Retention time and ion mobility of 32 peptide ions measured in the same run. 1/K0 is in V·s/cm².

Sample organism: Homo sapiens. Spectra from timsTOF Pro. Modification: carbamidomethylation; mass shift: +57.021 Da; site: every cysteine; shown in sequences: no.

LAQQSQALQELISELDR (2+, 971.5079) RT 93.6 min; 1/K0 = 1.139
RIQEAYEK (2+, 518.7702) RT 8.0 min; 1/K0 = 0.870
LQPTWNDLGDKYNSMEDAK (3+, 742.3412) RT 56.0 min; 1/K0 = 0.900
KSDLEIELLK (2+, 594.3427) RT 54.0 min; 1/K0 = 0.947
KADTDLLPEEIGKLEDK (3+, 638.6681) RT 59.3 min; 1/K0 = 0.922
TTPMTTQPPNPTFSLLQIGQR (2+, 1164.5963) RT 82.2 min; 1/K0 = 1.271
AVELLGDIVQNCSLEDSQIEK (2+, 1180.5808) RT 80.3 min; 1/K0 = 1.326
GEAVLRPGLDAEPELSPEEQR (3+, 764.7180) RT 55.2 min; 1/K0 = 0.910
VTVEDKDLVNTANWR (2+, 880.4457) RT 51.7 min; 1/K0 = 1.104
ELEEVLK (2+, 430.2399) RT 38.7 min; 1/K0 = 0.834
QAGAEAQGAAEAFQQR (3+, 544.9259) RT 36.7 min; 1/K0 = 0.857
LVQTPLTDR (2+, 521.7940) RT 39.2 min; 1/K0 = 0.872
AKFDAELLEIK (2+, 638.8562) RT 58.3 min; 1/K0 = 0.952
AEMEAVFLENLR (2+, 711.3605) RT 76.7 min; 1/K0 = 0.975
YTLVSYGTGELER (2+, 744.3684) RT 56.5 min; 1/K0 = 1.007
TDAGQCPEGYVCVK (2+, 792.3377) RT 39.6 min; 1/K0 = 1.000
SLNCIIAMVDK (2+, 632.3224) RT 71.3 min; 1/K0 = 0.932
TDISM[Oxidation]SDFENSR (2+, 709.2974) RT 35.4 min; 1/K0 = 0.962
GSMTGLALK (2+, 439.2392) RT 38.6 min; 1/K0 = 0.792
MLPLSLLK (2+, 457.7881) RT 73.4 min; 1/K0 = 0.821
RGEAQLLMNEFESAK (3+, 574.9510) RT 60.6 min; 1/K0 = 0.840
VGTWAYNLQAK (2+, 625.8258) RT 49.5 min; 1/K0 = 0.927
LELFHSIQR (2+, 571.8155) RT 46.8 min; 1/K0 = 0.915
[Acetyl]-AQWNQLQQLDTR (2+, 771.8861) RT 70.6 min; 1/K0 = 1.037
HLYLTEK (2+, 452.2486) RT 21.2 min; 1/K0 = 0.831
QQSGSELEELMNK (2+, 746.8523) RT 52.7 min; 1/K0 = 1.004
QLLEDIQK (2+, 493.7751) RT 42.7 min; 1/K0 = 0.840
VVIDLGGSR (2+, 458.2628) RT 42.4 min; 1/K0 = 0.806
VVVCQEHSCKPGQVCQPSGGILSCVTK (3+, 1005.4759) RT 45.8 min; 1/K0 = 1.000
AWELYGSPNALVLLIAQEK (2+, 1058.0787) RT 103.9 min; 1/K0 = 1.230
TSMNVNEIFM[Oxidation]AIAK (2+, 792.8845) RT 85.0 min; 1/K0 = 1.035
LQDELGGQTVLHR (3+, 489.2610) RT 40.5 min; 1/K0 = 0.800